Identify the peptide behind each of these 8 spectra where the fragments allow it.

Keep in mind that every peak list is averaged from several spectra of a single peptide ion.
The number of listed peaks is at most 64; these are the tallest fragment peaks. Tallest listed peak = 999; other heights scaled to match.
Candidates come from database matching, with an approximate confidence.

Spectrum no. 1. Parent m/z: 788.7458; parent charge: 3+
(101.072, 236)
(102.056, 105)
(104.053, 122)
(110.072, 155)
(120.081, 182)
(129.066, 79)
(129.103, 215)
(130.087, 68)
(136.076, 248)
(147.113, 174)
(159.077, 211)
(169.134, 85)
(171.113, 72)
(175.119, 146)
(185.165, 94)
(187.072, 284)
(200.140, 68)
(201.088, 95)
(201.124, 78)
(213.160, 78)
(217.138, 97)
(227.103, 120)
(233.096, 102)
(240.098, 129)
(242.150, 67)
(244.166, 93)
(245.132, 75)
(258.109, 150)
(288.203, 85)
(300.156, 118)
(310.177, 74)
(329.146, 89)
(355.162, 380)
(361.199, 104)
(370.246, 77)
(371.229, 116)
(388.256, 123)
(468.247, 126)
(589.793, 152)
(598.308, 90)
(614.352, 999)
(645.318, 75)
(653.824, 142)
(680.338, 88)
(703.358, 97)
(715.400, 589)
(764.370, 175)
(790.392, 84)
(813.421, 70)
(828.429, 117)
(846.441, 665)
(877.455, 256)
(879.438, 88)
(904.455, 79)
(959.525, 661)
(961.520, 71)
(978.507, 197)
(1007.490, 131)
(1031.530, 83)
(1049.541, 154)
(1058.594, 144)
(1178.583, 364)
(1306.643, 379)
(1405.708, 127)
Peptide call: DALNNVHITAEQVLMTPEQLK
Estimated probability: 99%
Lower-ranked matches: none
Stretches of unproven order: D1-A2, N4-H7, P17-E18, Q19-L20
Matched peaks:
(101.072, 236) = immonium Q
(102.056, 105) = immonium E
(104.053, 122) = immonium M
(110.072, 155) = immonium H
(120.081, 182) = none
(129.066, 79) = none
(129.103, 215) = y1-H2O
(130.087, 68) = y1-NH3
(136.076, 248) = none
(147.113, 174) = y1
(159.077, 211) = a2
(169.134, 85) = none
(171.113, 72) = none
(175.119, 146) = none
(185.165, 94) = internal VL-CO
(187.072, 284) = b2
(200.140, 68) = none
(201.088, 95) = internal AE
(201.124, 78) = none
(213.160, 78) = internal VL
(217.138, 97) = internal LM-CO
(227.103, 120) = internal PE
(233.096, 102) = internal MT
(240.098, 129) = internal EQ-H2O
(242.150, 67) = internal QL
(244.166, 93) = none
(245.132, 75) = internal LM
(258.109, 150) = internal EQ
(288.203, 85) = none
(300.156, 118) = b3
(310.177, 74) = none
(329.146, 89) = internal AEQ
(355.162, 380) = internal PEQ
(361.199, 104) = none
(370.246, 77) = y3-H2O
(371.229, 116) = y3-NH3
(388.256, 123) = y3
(468.247, 126) = internal PEQL
(589.793, 152) = b11²⁺
(598.308, 90) = none
(614.352, 999) = y5
(645.318, 75) = b12-NH3²⁺
(653.824, 142) = b12²⁺
(680.338, 88) = none
(703.358, 97) = b13²⁺
(715.400, 589) = y6
(764.370, 175) = b7
(790.392, 84) = none
(813.421, 70) = none
(828.429, 117) = y7-H2O
(846.441, 665) = y7
(877.455, 256) = b8
(879.438, 88) = none
(904.455, 79) = none
(959.525, 661) = y8
(961.520, 71) = none
(978.507, 197) = b9
(1007.490, 131) = none
(1031.530, 83) = b10-H2O
(1049.541, 154) = b10
(1058.594, 144) = y9
(1178.583, 364) = b11
(1306.643, 379) = b12
(1405.708, 127) = b13

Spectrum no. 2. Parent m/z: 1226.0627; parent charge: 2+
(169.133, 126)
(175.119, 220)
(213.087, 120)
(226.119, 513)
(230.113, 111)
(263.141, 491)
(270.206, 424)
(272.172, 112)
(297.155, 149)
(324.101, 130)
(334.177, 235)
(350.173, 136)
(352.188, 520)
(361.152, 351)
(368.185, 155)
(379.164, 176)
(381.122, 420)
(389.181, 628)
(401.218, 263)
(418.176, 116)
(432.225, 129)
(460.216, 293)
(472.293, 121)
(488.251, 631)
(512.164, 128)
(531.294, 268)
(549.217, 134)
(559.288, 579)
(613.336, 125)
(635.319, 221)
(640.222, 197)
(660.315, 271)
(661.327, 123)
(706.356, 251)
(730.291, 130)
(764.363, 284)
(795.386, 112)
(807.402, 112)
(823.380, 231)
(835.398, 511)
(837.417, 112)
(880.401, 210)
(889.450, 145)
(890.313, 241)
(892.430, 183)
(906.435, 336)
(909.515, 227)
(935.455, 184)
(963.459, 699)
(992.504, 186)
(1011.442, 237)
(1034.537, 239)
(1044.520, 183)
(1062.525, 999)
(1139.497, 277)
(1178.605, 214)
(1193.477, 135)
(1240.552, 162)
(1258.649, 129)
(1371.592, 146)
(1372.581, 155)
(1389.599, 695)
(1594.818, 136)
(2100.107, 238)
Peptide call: APQYVFEAGVPVFGVC(+57.02)YGMQTM
Estimated probability: 99%
Lower-ranked matches: none
Stretches of unproven order: A1-Q3, P11-V12, F13-V15, Y17-M19, Q20-M22
Matched peaks:
(169.133, 126) = none
(175.119, 220) = none
(213.087, 120) = none
(226.119, 513) = none
(230.113, 111) = none
(263.141, 491) = none
(270.206, 424) = none
(272.172, 112) = none
(297.155, 149) = b3
(324.101, 130) = none
(334.177, 235) = none
(350.173, 136) = none
(352.188, 520) = none
(361.152, 351) = y3-H2O
(368.185, 155) = none
(379.164, 176) = y3
(381.122, 420) = internal C(+57.02)YG
(389.181, 628) = internal PQY
(401.218, 263) = internal PVFG
(418.176, 116) = internal GMQT
(432.225, 129) = a4
(460.216, 293) = b4
(472.293, 121) = none
(488.251, 631) = internal PQYV
(512.164, 128) = internal C(+57.02)YGM
(531.294, 268) = a5
(549.217, 134) = y5-H2O
(559.288, 579) = b5
(613.336, 125) = none
(635.319, 221) = internal PQYVF
(640.222, 197) = none
(660.315, 271) = internal PVFGVC(+57.02)
(661.327, 123) = internal PVFGVC(+57.02) 13C
(706.356, 251) = b6
(730.291, 130) = y6
(764.363, 284) = internal PQYVFE
(795.386, 112) = none
(807.402, 112) = a7
(823.380, 231) = none
(835.398, 511) = b7
(837.417, 112) = none
(880.401, 210) = none
(889.450, 145) = none
(890.313, 241) = y7
(892.430, 183) = none
(906.435, 336) = b8
(909.515, 227) = none
(935.455, 184) = a9
(963.459, 699) = b9
(992.504, 186) = none
(1011.442, 237) = none
(1034.537, 239) = a10
(1044.520, 183) = b10-H2O
(1062.525, 999) = b10
(1139.497, 277) = none
(1178.605, 214) = none
(1193.477, 135) = y10
(1240.552, 162) = none
(1258.649, 129) = b12
(1371.592, 146) = y12-H2O
(1372.581, 155) = y12-NH3
(1389.599, 695) = y12
(1594.818, 136) = none
(2100.107, 238) = none

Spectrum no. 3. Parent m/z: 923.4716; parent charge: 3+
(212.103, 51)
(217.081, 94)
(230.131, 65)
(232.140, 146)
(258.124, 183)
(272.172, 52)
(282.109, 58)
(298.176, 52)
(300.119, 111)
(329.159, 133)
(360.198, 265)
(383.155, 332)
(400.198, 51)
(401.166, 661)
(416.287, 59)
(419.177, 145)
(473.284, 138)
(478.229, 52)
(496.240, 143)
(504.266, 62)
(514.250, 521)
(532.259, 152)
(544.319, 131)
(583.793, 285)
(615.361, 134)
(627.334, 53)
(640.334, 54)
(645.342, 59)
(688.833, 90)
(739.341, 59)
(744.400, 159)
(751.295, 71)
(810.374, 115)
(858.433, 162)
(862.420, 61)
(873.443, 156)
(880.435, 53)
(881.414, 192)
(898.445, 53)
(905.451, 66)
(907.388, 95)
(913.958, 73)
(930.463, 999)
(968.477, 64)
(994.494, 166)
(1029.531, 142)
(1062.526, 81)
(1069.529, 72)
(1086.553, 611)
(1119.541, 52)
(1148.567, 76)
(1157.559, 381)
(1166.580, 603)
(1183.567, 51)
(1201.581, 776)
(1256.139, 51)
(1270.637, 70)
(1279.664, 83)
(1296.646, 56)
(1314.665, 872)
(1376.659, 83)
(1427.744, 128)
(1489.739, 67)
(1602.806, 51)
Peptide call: AWAATQSAAFKNEIIPTGGHDADGVLK
Estimated probability: 90%
Lower-ranked matches: none
Stretches of unproven order: A1-W2, T5-E13, G18-A22, G24-K27
Matched peaks:
(212.103, 51) = none
(217.081, 94) = none
(230.131, 65) = a2
(232.140, 146) = none
(258.124, 183) = b2
(272.172, 52) = none
(282.109, 58) = none
(298.176, 52) = none
(300.119, 111) = none
(329.159, 133) = b3
(360.198, 265) = none
(383.155, 332) = none
(400.198, 51) = b4
(401.166, 661) = none
(416.287, 59) = y4
(419.177, 145) = none
(473.284, 138) = none
(478.229, 52) = none
(496.240, 143) = none
(504.266, 62) = none
(514.250, 521) = none
(532.259, 152) = none
(544.319, 131) = none
(583.793, 285) = y12²⁺
(615.361, 134) = none
(627.334, 53) = none
(640.334, 54) = y13²⁺
(645.342, 59) = none
(688.833, 90) = b13²⁺
(739.341, 59) = none
(744.400, 159) = none
(751.295, 71) = none
(810.374, 115) = none
(858.433, 162) = none
(862.420, 61) = none
(873.443, 156) = none
(880.435, 53) = none
(881.414, 192) = none
(898.445, 53) = none
(905.451, 66) = none
(907.388, 95) = none
(913.958, 73) = none
(930.463, 999) = none
(968.477, 64) = y10
(994.494, 166) = none
(1029.531, 142) = none
(1062.526, 81) = none
(1069.529, 72) = y11
(1086.553, 611) = none
(1119.541, 52) = b22²⁺
(1148.567, 76) = y12-H2O
(1157.559, 381) = none
(1166.580, 603) = y12
(1183.567, 51) = none
(1201.581, 776) = none
(1256.139, 51) = y25²⁺
(1270.637, 70) = none
(1279.664, 83) = y13
(1296.646, 56) = none
(1314.665, 872) = none
(1376.659, 83) = b13
(1427.744, 128) = none
(1489.739, 67) = b14
(1602.806, 51) = b15

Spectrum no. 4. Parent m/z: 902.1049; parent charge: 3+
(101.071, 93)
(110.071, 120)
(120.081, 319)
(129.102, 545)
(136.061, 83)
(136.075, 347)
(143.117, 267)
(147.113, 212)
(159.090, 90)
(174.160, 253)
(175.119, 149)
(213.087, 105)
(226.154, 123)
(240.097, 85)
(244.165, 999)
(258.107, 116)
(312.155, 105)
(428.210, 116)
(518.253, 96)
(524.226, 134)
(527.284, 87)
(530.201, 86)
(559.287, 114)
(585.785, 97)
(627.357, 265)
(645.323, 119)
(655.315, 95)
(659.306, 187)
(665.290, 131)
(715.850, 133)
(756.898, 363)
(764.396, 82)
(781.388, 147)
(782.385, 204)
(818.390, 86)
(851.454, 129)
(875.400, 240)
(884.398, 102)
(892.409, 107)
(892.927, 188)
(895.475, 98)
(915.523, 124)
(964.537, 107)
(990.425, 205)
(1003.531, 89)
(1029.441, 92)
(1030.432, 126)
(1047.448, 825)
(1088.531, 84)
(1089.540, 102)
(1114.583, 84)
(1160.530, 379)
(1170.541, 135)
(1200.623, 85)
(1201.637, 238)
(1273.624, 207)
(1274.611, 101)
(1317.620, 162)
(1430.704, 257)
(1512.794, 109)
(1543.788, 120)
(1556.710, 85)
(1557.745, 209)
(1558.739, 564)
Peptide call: AVEQVAYHTGN(+0.98)FLLIGN(+0.98)GYHNEQK
Estimated probability: 90%
Lower-ranked matches: none
Stretches of unproven order: A1-Q4, A6-L13, N21-Q23
Matched peaks:
(101.071, 93) = immonium Q
(110.071, 120) = immonium H
(120.081, 319) = immonium F
(129.102, 545) = y1-H2O
(136.061, 83) = none
(136.075, 347) = immonium Y
(143.117, 267) = a2
(147.113, 212) = y1
(159.090, 90) = none
(174.160, 253) = none
(175.119, 149) = none
(213.087, 105) = none
(226.154, 123) = none
(240.097, 85) = none
(244.165, 999) = none
(258.107, 116) = none
(312.155, 105) = none
(428.210, 116) = b4
(518.253, 96) = y4
(524.226, 134) = y9²⁺
(527.284, 87) = b5
(530.201, 86) = none
(559.287, 114) = none
(585.785, 97) = none
(627.357, 265) = none
(645.323, 119) = none
(655.315, 95) = y5
(659.306, 187) = none
(665.290, 131) = none
(715.850, 133) = none
(756.898, 363) = none
(764.396, 82) = none
(781.388, 147) = none
(782.385, 204) = none
(818.390, 86) = y6
(851.454, 129) = none
(875.400, 240) = y7
(884.398, 102) = none
(892.409, 107) = none
(892.927, 188) = none
(895.475, 98) = none
(915.523, 124) = none
(964.537, 107) = none
(990.425, 205) = y8
(1003.531, 89) = none
(1029.441, 92) = y9-H2O
(1030.432, 126) = y9-NH3
(1047.448, 825) = y9
(1088.531, 84) = none
(1089.540, 102) = none
(1114.583, 84) = none
(1160.530, 379) = y10
(1170.541, 135) = none
(1200.623, 85) = none
(1201.637, 238) = none
(1273.624, 207) = y11
(1274.611, 101) = y11 13C
(1317.620, 162) = none
(1430.704, 257) = none
(1512.794, 109) = none
(1543.788, 120) = none
(1556.710, 85) = none
(1557.745, 209) = none
(1558.739, 564) = none

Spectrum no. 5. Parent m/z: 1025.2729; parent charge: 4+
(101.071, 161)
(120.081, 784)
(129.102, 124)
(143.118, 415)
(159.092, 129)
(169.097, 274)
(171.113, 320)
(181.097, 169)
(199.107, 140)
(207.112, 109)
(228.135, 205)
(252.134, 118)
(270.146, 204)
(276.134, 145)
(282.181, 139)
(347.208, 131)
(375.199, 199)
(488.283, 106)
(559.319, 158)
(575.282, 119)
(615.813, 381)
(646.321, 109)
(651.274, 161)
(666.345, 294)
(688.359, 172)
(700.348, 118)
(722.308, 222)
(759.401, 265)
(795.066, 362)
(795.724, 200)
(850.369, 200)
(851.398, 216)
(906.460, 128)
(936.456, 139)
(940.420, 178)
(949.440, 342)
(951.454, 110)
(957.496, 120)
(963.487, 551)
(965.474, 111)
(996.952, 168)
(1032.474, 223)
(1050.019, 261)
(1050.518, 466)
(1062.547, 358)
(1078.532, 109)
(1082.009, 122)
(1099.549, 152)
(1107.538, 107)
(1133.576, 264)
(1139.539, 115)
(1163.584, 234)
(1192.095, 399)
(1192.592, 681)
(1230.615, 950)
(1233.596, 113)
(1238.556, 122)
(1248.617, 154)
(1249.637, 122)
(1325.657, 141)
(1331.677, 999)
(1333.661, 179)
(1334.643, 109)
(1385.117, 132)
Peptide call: AVGFAEALNN(+0.98)KDKPEDAVLDVQGIATVTPAIVQAC(+57.02)TQDK
Estimated probability: 55%
Lower-ranked matches: AVGFAEALN(+0.98)NKDKPEDAVLDVQGIATVTPAIVQAC(+57.02)TQDK (confidence 45%)
Matched peaks (first sequence):
(101.071, 161) = immonium Q
(120.081, 784) = immonium F
(129.102, 124) = y1-H2O
(143.118, 415) = a2
(159.092, 129) = none
(169.097, 274) = internal PA
(171.113, 320) = b2
(181.097, 169) = internal TP-H2O
(199.107, 140) = internal TP
(207.112, 109) = none
(228.135, 205) = b3
(252.134, 118) = internal TPA-H2O
(270.146, 204) = internal TPA
(276.134, 145) = internal GFA
(282.181, 139) = internal PAI
(347.208, 131) = a4
(375.199, 199) = b4
(488.283, 106) = none
(559.319, 158) = none
(575.282, 119) = b6
(615.813, 381) = y11²⁺
(646.321, 109) = b7
(651.274, 161) = y5
(666.345, 294) = y12²⁺
(688.359, 172) = none
(700.348, 118) = b20³⁺
(722.308, 222) = y6
(759.401, 265) = b8
(795.066, 362) = b23³⁺
(795.724, 200) = none
(850.369, 200) = y7
(851.398, 216) = none
(906.460, 128) = none
(936.456, 139) = none
(940.420, 178) = none
(949.440, 342) = y8
(951.454, 110) = none
(957.496, 120) = none
(963.487, 551) = none
(965.474, 111) = none
(996.952, 168) = none
(1032.474, 223) = none
(1050.019, 261) = b20²⁺
(1050.518, 466) = b20²⁺ 13C
(1062.547, 358) = y9
(1078.532, 109) = none
(1082.009, 122) = none
(1099.549, 152) = b21²⁺
(1107.538, 107) = none
(1133.576, 264) = y10
(1139.539, 115) = none
(1163.584, 234) = b22²⁺
(1192.095, 399) = b23²⁺
(1192.592, 681) = b23²⁺ 13C
(1230.615, 950) = y11
(1233.596, 113) = none
(1238.556, 122) = none
(1248.617, 154) = b24²⁺
(1249.637, 122) = none
(1325.657, 141) = b26-H2O²⁺
(1331.677, 999) = y12
(1333.661, 179) = none
(1334.643, 109) = none
(1385.117, 132) = none

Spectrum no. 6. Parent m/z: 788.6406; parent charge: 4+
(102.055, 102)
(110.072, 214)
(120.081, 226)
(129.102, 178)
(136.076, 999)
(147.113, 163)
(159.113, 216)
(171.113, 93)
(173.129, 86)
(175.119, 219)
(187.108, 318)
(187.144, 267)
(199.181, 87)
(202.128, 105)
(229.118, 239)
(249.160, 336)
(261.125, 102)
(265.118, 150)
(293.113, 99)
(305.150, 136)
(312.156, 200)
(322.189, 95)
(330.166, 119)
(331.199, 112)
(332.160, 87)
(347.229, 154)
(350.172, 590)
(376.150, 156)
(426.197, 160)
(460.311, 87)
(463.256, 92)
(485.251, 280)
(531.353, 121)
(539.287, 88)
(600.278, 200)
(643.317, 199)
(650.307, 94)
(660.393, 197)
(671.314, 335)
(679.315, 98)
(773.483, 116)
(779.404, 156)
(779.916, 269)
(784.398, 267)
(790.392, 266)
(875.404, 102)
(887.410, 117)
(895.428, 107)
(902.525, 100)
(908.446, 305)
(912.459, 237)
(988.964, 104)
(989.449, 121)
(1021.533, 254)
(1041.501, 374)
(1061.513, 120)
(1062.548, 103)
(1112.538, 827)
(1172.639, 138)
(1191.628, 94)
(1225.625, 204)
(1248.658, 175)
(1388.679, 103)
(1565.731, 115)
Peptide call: DITIYWGGREEQHLYDLC(+57.02)ELEALSLK
Estimated probability: 90%
Lower-ranked matches: none
Stretches of unproven order: D1-I2, I4-R9, E10-D16, L17-C18, S24-L25
Matched peaks:
(102.055, 102) = immonium E
(110.072, 214) = immonium H
(120.081, 226) = none
(129.102, 178) = y1-H2O
(136.076, 999) = immonium Y
(147.113, 163) = y1
(159.113, 216) = none
(171.113, 93) = none
(173.129, 86) = none
(175.119, 219) = none
(187.108, 318) = none
(187.144, 267) = none
(199.181, 87) = none
(202.128, 105) = none
(229.118, 239) = b2
(249.160, 336) = none
(261.125, 102) = none
(265.118, 150) = none
(293.113, 99) = none
(305.150, 136) = none
(312.156, 200) = b3-H2O
(322.189, 95) = y6-NH3²⁺
(330.166, 119) = b3
(331.199, 112) = none
(332.160, 87) = none
(347.229, 154) = y3
(350.172, 590) = none
(376.150, 156) = none
(426.197, 160) = none
(460.311, 87) = y4
(463.256, 92) = none
(485.251, 280) = none
(531.353, 121) = y5
(539.287, 88) = none
(600.278, 200) = none
(643.317, 199) = none
(650.307, 94) = none
(660.393, 197) = y6
(671.314, 335) = none
(679.315, 98) = none
(773.483, 116) = y7
(779.404, 156) = none
(779.916, 269) = none
(784.398, 267) = p-NH3⁴⁺
(790.392, 266) = none
(875.404, 102) = none
(887.410, 117) = none
(895.428, 107) = none
(902.525, 100) = y8
(908.446, 305) = none
(912.459, 237) = none
(988.964, 104) = b16²⁺
(989.449, 121) = none
(1021.533, 254) = none
(1041.501, 374) = none
(1061.513, 120) = none
(1062.548, 103) = b9
(1112.538, 827) = none
(1172.639, 138) = none
(1191.628, 94) = none
(1225.625, 204) = none
(1248.658, 175) = none
(1388.679, 103) = none
(1565.731, 115) = none

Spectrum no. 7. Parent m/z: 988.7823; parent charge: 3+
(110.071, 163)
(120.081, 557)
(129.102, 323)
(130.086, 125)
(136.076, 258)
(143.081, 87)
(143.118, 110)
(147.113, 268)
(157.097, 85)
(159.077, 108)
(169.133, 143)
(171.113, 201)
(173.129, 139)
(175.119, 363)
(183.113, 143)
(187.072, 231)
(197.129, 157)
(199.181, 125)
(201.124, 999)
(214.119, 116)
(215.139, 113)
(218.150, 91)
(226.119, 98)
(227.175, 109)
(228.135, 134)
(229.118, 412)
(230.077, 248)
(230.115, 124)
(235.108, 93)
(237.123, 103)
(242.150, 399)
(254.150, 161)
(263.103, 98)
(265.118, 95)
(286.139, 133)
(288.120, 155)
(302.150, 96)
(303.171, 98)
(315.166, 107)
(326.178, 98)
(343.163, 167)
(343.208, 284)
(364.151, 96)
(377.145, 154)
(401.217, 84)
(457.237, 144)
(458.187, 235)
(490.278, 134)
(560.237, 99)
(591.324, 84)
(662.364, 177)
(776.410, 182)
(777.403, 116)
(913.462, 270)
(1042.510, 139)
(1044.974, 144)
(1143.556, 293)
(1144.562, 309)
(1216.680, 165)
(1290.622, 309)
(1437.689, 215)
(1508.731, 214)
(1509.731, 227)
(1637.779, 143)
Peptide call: DLN(+0.98)DFATVN(+0.98)ATYEAFFTEHNATFPAR
Estimated probability: 99%
Lower-ranked matches: none
Stretches of unproven order: D1-L2, N3-Y12, P24-A25
Matched peaks:
(110.071, 163) = immonium H
(120.081, 557) = immonium F
(129.102, 323) = none
(130.086, 125) = none
(136.076, 258) = immonium Y
(143.081, 87) = none
(143.118, 110) = none
(147.113, 268) = none
(157.097, 85) = none
(159.077, 108) = internal N(+0.98)A-CO
(169.133, 143) = none
(171.113, 201) = none
(173.129, 139) = none
(175.119, 363) = y1
(183.113, 143) = none
(187.072, 231) = internal N(+0.98)A
(197.129, 157) = none
(199.181, 125) = none
(201.124, 999) = a2
(214.119, 116) = none
(215.139, 113) = none
(218.150, 91) = none
(226.119, 98) = none
(227.175, 109) = none
(228.135, 134) = none
(229.118, 412) = b2
(230.077, 248) = none
(230.115, 124) = none
(235.108, 93) = internal DF-CO
(237.123, 103) = internal TY-CO
(242.150, 399) = none
(254.150, 161) = none
(263.103, 98) = internal DF
(265.118, 95) = internal TY
(286.139, 133) = internal VN(+0.98)A
(288.120, 155) = internal N(+0.98)AT
(302.150, 96) = none
(303.171, 98) = none
(315.166, 107) = none
(326.178, 98) = y3-NH3
(343.163, 167) = none
(343.208, 284) = y3
(364.151, 96) = internal YEA
(377.145, 154) = none
(401.217, 84) = none
(457.237, 144) = y8²⁺
(458.187, 235) = none
(490.278, 134) = y4
(560.237, 99) = none
(591.324, 84) = y5
(662.364, 177) = y6
(776.410, 182) = y7
(777.403, 116) = y7 13C
(913.462, 270) = y8
(1042.510, 139) = y9
(1044.974, 144) = none
(1143.556, 293) = y10
(1144.562, 309) = y10 13C
(1216.680, 165) = none
(1290.622, 309) = y11
(1437.689, 215) = y12
(1508.731, 214) = y13
(1509.731, 227) = y13 13C
(1637.779, 143) = y14

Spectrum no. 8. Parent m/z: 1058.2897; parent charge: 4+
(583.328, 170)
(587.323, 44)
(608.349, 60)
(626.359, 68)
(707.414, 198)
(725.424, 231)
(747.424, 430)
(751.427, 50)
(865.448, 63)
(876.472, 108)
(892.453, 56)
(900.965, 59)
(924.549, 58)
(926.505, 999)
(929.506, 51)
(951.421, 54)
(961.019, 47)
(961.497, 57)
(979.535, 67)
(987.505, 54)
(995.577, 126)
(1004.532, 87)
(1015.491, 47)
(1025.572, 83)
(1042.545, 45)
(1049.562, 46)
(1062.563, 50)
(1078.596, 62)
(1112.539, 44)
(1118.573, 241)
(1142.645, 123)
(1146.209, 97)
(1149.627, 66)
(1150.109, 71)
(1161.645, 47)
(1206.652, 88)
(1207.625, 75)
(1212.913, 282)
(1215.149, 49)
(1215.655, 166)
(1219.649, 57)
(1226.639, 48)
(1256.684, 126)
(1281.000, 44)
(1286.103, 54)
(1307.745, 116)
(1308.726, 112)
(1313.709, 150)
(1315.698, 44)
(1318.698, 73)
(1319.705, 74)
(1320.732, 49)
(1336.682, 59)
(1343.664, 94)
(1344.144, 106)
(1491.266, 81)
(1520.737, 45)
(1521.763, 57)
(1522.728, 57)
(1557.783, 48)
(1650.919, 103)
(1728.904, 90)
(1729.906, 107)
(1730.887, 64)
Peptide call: ATLLQLHFAFNGPFGDAMAEQLKPLAESIN(+0.98)QEPGFLWK
Estimated probability: 70%
Lower-ranked matches: ATLLQLHFAFN(+0.98)GPFGDAMAEQLKPLAESINQEPGFLWK (confidence 10%); ATLLQLHFAFNGPFGDAMAEQ(+0.98)LKPLAESINQEPGFLWK (confidence 10%)
Matched peaks (first sequence):
(583.328, 170) = none
(587.323, 44) = none
(608.349, 60) = none
(626.359, 68) = none
(707.414, 198) = none
(725.424, 231) = none
(747.424, 430) = y6
(751.427, 50) = none
(865.448, 63) = b16²⁺
(876.472, 108) = y7
(892.453, 56) = b17-NH3²⁺
(900.965, 59) = b17²⁺
(924.549, 58) = b8
(926.505, 999) = none
(929.506, 51) = y16²⁺
(951.421, 54) = none
(961.019, 47) = none
(961.497, 57) = none
(979.535, 67) = none
(987.505, 54) = y8-NH3
(995.577, 126) = b9
(1004.532, 87) = y8
(1015.491, 47) = none
(1025.572, 83) = none
(1042.545, 45) = none
(1049.562, 46) = none
(1062.563, 50) = none
(1078.596, 62) = none
(1112.539, 44) = none
(1118.573, 241) = none
(1142.645, 123) = b10
(1146.209, 97) = none
(1149.627, 66) = none
(1150.109, 71) = y20²⁺
(1161.645, 47) = none
(1206.652, 88) = y21-H2O²⁺
(1207.625, 75) = none
(1212.913, 282) = none
(1215.149, 49) = none
(1215.655, 166) = y21²⁺
(1219.649, 57) = none
(1226.639, 48) = none
(1256.684, 126) = b11
(1281.000, 44) = none
(1286.103, 54) = none
(1307.745, 116) = none
(1308.726, 112) = none
(1313.709, 150) = b12
(1315.698, 44) = y35³⁺
(1318.698, 73) = none
(1319.705, 74) = y11
(1320.732, 49) = none
(1336.682, 59) = none
(1343.664, 94) = none
(1344.144, 106) = none
(1491.266, 81) = b28-NH3²⁺
(1520.737, 45) = none
(1521.763, 57) = none
(1522.728, 57) = none
(1557.783, 48) = none
(1650.919, 103) = none
(1728.904, 90) = none
(1729.906, 107) = b16
(1730.887, 64) = b16 13C

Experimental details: Sampled organism(s): Escherichia coli. Dissociation method: HCD.